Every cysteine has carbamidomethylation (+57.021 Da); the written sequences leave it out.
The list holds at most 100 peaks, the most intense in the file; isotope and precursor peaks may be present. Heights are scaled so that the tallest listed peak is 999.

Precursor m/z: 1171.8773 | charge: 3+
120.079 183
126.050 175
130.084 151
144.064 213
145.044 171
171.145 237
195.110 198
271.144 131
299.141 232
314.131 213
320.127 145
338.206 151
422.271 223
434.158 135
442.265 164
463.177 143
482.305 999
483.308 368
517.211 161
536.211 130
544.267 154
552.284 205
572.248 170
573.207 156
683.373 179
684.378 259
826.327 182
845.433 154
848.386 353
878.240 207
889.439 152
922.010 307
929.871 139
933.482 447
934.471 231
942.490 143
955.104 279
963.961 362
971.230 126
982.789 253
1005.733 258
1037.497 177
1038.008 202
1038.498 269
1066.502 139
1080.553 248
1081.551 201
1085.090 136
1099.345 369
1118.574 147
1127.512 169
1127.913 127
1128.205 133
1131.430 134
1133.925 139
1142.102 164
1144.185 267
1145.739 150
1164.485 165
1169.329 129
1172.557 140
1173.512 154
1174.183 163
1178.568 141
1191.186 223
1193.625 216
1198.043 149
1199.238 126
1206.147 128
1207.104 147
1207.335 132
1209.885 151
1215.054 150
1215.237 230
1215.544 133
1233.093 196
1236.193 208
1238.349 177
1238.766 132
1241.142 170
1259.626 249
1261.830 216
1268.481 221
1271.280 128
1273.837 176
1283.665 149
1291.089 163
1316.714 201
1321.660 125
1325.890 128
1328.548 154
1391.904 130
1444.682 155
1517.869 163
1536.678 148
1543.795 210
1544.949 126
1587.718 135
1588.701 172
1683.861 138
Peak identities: F immonium (120.08) | y4+ (482.31) | y4+ isotope (483.31) | y6+ (683.37) | y8+ (933.48) | y16++ (963.96) | y17++ (1037.50) | y17++ isotope (1038.01) | y9+ (1080.55) | y9+ isotope (1081.55) | y10+ (1193.63) | b13+ (1587.72)
Ranking:
1. DCLYFTDNGQIIFPESEYQIFSYSNPPLR: 0.90
Modifications: only the fixed ones
Formula: C161H229N37O50S
Mass error: -3.8 ppm
Bond coverage: 7 of 28
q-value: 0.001
Observed mass: 3512.610 Da
Stretches of unproven order: D1-I12, P14-Q19, S22-Y23, S24-N25, P26-R29

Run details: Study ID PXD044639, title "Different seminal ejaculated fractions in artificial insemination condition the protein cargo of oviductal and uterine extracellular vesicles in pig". The sample derives from Sus scrofa domesticus. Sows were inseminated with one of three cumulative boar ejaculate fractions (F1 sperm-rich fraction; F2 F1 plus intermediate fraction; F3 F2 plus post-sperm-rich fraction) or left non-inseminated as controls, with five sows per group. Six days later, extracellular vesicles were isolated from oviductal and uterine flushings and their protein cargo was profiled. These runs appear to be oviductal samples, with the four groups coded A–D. Sample conditions: strain: Large White x Landrace crossbred sows; time: day 6 after onset of estrus or insemination; method: Agilent 6550 Q-TOF, reversed-phase C18, positive ESI, auto MS/MS. Proteolysis was carried out with trypsin. Fragmentation was carried out by CID.